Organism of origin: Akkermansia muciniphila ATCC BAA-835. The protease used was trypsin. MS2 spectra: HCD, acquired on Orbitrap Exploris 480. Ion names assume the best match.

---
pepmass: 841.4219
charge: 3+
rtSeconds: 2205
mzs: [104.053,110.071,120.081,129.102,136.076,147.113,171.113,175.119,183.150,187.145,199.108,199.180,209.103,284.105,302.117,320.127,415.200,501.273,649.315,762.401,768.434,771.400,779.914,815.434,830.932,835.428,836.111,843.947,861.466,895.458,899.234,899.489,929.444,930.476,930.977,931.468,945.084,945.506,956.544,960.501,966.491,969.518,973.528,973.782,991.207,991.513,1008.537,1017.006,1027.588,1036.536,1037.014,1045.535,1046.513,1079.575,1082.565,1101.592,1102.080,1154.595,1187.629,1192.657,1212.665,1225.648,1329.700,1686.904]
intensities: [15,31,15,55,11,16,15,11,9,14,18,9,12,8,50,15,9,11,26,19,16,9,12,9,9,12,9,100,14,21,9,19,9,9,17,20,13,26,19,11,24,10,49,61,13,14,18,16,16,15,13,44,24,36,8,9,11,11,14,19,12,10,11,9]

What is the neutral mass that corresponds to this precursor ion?
2521.244 Da, which is the difference m/z − 1.00728 multiplied by 3.

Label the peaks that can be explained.
147.113	y1
649.315	y7
762.401	y8
861.466	y9
1008.537	y10
1079.575	y11
1192.657	y12
1329.700	y13
1686.904	y16
843.947	y16^2
895.458	y17^2
930.977	y18^2
966.491	y19^2
1017.006	y20^2
1045.535	y21^2
1102.080	y22^2
320.127	b3
129.102	y1-H2O
209.103	y4-NH3^2
991.513	y10-NH3
1037.014	y21-NH3^2
302.117	b3-H2O
415.200	b4-H2O
835.428	parent-H2O^3
171.113	int. LG
104.053	immonium M
110.071	immonium H
120.081	immonium F
136.076	immonium Y

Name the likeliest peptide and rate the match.
MSTLGTAACPPYHIAFVIGGTSAEK (confidence 99%)